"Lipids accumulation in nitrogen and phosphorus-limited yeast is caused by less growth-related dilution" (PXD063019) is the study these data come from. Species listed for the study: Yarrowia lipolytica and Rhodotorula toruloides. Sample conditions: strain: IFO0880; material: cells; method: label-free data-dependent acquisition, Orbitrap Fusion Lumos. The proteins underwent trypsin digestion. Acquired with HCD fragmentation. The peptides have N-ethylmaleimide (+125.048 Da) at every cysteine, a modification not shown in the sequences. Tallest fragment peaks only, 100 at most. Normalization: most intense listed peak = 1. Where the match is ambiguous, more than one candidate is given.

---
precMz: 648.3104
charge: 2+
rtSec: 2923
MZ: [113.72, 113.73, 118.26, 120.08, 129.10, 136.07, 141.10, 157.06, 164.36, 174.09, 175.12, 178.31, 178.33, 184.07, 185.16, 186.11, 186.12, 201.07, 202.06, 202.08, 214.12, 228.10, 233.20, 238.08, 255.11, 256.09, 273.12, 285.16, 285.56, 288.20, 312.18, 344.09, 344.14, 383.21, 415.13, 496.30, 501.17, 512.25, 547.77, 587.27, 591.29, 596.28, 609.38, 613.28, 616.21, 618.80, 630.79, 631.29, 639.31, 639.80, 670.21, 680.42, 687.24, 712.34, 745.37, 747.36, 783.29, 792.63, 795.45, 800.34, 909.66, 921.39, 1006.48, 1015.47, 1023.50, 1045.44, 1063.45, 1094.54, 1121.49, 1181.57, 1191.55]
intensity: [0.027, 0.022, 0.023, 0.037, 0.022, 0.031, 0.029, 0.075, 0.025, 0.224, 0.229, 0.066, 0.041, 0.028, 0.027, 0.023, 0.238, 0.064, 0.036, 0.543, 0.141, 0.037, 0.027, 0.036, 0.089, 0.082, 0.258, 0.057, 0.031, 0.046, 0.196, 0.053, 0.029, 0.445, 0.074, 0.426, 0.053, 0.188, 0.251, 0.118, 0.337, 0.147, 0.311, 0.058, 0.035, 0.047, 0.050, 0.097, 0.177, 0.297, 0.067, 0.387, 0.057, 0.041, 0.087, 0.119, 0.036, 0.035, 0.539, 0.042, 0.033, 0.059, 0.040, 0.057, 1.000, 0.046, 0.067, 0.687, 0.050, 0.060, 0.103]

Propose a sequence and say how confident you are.
NSACDALLAHR
Assignment confidence: 99%

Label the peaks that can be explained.
a2+ at 174.09; y1+ at 175.12; b2-H2O+ at 184.07; b2+ at 202.08; b3-H2O+ at 255.11; b3-NH3+ at 256.09; b3+ at 273.12; y2+ at 312.18; int(CD) at 344.09; y3+ at 383.21; int(ACD) at 415.13; y4+ at 496.30; b4+ at 501.17; y8++ at 512.25; y9++ at 547.77; y10++ at 591.29; y5+ at 609.38; b5+ at 616.21; precursor-H2O++ at 639.31; precursor-NH3++ at 639.80; b6-NH3+ at 670.21; y6+ at 680.42; b6+ at 687.24; b7-NH3+ at 783.29; y7+ at 795.45; y8-NH3+ at 1006.48; y8+ at 1023.50; y9+ at 1094.54; y10+ at 1181.57

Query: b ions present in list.
b2, b3, b4, b5 and b6.